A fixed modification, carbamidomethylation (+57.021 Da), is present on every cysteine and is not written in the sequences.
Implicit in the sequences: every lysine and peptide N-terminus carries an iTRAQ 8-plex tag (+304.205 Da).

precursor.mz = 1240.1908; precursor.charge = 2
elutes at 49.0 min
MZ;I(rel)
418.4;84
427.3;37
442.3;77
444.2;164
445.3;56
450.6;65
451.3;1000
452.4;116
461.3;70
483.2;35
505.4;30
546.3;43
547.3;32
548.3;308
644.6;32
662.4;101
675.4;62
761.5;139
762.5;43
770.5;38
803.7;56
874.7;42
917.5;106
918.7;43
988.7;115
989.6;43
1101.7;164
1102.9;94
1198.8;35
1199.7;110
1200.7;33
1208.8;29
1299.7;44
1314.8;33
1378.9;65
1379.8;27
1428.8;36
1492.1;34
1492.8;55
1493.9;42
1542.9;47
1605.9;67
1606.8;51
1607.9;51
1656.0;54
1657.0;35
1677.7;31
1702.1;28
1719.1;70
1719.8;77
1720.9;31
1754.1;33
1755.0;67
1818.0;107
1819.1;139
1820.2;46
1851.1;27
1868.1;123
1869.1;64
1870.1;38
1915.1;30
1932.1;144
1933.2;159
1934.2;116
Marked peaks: y(1) +K at 451.3, y(2) +P at 548.3, y(3) +N at 662.4, y(4) +V at 761.5, y(5) +I at 874.7, y(9) at 1378.9, b(1) +L at 418.4, b(2) +Q at 546.3, b(3) +E at 675.4, b(4) +Q at 803.7, b(5) +N at 917.5, b(6) +A at 988.7, b(7) +I at 1101.7, b(10) +DM(ox)E at 1492.8, b(11) +I at 1605.9, b(12) +I at 1719.1, b(13) +V at 1818.0, b(14) +N at 1932.1, y(3)-H2O at 644.6, b(8)-H2O at 1198.8, b(8)-NH3 at 1199.7, b(12)-NH3 at 1702.1, b(14)-NH3 at 1915.1, y(1) isotope at 452.4, y(4) isotope at 762.5, b(5) isotope at 918.7, b(6) isotope at 989.6, b(7) isotope at 1102.9, b(8)-NH3 isotope at 1200.7, y(9) isotope at 1379.8, b(10) isotope at 1493.9, b(11) isotope at 1606.8, b(13) isotope at 1819.1, b(14) isotope at 1933.2
Proposed peptide: LQEQNAIDM(ox)EIIVNPK (0.99)
Modifications: oxidation on M9
Chemical formula: C94[13C]14H183N27[15N]2O34S
Theoretical neutral mass: 2478.3613 Da
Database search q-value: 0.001
Residues whose order the peaks leave open: D8-E10

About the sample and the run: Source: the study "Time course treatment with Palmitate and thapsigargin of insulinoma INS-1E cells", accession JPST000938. Source organism: Rattus rattus. Experimental condition: material: INS-1E insulinoma cells; strain: INS-1E. Proteins were subjected to digestion with trypsin. Acquisition: CID on LTQ Orbitrap Velos. Fragment tolerance: 0.5 m/z.